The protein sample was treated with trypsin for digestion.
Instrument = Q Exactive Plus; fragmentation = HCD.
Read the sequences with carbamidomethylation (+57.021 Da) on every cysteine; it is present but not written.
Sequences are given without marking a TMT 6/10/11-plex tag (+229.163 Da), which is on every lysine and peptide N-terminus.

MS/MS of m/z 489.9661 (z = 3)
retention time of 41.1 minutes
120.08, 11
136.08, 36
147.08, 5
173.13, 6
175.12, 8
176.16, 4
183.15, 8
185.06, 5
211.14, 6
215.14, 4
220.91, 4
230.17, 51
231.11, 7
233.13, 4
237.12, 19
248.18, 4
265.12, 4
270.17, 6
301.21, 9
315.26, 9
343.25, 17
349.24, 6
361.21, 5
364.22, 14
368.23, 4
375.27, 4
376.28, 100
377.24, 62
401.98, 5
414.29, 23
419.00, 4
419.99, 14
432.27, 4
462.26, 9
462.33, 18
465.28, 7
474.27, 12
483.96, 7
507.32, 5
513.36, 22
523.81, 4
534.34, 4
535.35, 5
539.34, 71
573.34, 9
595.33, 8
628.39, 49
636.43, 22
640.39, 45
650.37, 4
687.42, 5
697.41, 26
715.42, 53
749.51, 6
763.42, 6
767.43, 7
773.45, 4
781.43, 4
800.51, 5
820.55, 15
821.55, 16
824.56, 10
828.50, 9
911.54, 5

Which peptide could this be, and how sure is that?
{"ALVDSLTYK": "99%"}

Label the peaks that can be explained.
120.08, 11 unknown
136.08, 36 Imm-Y
147.08, 5 unknown
173.13, 6 unknown
175.12, 8 unknown
176.16, 4 unknown
183.15, 8 unknown
185.06, 5 unknown
211.14, 6 unknown
215.14, 4 internal LT
220.91, 4 unknown
230.17, 51 whole tag
231.11, 7 unknown
233.13, 4 unknown
237.12, 19 internal TY-CO
248.18, 4 unknown
265.12, 4 internal TY
270.17, 6 y(2)++
301.21, 9 b(1)
315.26, 9 unknown
343.25, 17 unknown
349.24, 6 unknown
361.21, 5 unknown
364.22, 14 unknown
368.23, 4 y(4)-H2O++
375.27, 4 unknown
376.28, 100 y(1)
377.24, 62 y(4)++
401.98, 5 unknown
414.29, 23 b(2)
419.00, 4 unknown
419.99, 14 unknown
432.27, 4 unknown
462.26, 9 unknown
462.33, 18 unknown
465.28, 7 unknown
474.27, 12 unknown
483.96, 7 precursor-H2O+++
507.32, 5 unknown
513.36, 22 b(3)
523.81, 4 unknown
534.34, 4 unknown
535.35, 5 unknown
539.34, 71 y(2)
573.34, 9 unknown
595.33, 8 unknown
628.39, 49 b(4)
636.43, 22 unknown
640.39, 45 y(3)
650.37, 4 unknown
687.42, 5 a(5)
697.41, 26 b(5)-H2O
715.42, 53 b(5)
749.51, 6 unknown
763.42, 6 unknown
767.43, 7 unknown
773.45, 4 unknown
781.43, 4 unknown
800.51, 5 a(6)
820.55, 15 unknown
821.55, 16 unknown
824.56, 10 unknown
828.50, 9 b(6)
911.54, 5 b(7)-H2O